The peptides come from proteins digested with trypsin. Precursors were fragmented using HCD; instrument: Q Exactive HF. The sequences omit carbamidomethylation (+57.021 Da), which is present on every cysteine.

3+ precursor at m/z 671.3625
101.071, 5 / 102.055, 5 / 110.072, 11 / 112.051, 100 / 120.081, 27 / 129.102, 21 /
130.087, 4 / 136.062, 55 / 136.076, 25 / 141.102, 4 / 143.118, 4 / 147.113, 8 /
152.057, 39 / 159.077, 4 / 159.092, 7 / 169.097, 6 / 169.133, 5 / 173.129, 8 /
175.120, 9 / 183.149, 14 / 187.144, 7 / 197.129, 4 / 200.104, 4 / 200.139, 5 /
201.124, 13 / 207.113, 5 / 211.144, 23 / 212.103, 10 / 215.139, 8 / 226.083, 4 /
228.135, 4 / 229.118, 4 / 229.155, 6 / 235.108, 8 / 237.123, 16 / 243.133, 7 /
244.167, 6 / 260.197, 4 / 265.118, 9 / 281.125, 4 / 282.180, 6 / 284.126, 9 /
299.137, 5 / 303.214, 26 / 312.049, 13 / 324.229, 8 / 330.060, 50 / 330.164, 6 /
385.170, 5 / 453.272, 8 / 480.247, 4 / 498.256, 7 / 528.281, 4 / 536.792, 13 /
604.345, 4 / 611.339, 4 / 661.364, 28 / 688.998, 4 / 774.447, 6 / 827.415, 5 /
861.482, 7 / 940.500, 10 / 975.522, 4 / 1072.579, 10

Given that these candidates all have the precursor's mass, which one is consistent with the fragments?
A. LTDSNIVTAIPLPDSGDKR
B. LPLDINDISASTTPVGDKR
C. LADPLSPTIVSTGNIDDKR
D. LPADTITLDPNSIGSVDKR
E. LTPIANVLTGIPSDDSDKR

D.

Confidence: 0.99
Annotated peaks: y1 175.120; a2 183.149; b2 211.144; internal-PNS-H2O 281.125; b3 282.180; internal-PAD 284.126; internal-PNS 299.137; y2 303.214; internal-DTI 330.164; internal-PADT 385.170; b5-H2O 480.247; b5 498.256; y10-NH3^2 528.281; y10^2 536.792; y5 604.345; b6 611.339; y6 661.364; y7 774.447; y8 861.482; b9 940.500; y9 975.522; y10 1072.579